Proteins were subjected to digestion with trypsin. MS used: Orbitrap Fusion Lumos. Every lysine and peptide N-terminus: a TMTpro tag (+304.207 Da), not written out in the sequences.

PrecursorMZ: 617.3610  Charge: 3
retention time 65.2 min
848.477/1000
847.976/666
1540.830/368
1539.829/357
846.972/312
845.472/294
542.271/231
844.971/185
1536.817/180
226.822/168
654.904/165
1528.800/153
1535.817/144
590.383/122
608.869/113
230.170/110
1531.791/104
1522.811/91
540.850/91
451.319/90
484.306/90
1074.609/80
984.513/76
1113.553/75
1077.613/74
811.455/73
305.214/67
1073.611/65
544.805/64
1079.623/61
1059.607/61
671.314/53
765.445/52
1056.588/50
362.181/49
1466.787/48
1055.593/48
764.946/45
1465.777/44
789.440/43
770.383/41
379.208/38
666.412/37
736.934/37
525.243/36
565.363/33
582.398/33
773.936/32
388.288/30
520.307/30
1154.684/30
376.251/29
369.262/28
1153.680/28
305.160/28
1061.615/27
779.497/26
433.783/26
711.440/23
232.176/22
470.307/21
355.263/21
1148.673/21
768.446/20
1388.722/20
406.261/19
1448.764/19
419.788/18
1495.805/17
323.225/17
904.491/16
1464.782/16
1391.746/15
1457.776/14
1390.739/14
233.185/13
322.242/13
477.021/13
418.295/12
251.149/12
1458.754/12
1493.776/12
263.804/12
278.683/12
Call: KETLVEYGFR (confidence 99%)
Mods: only the fixed ones
Monoisotopic mass: 1849.0595 Da
Precursor neutral mass: 1849.061 Da
Residues the ladder does not order: F9-R10
Fragment annotation: 379.208 -> y(3)+, 542.271 -> y(4)+, 671.314 -> y(5)+, 770.383 -> y(6)+, 984.513 -> y(8)+, 1113.553 -> y(9)+, 369.262 -> b(1)++, 433.783 -> b(2)++, 484.306 -> b(3)++, 540.850 -> b(4)++, 590.383 -> b(5)++, 654.904 -> b(6)++, 764.946 -> b(8)++, 305.160 -> y(2)-NH3+, 362.181 -> y(3)-NH3+, 525.243 -> y(4)-NH3+, 305.214 -> cleaved tag, 765.445 -> b(8)++ iso1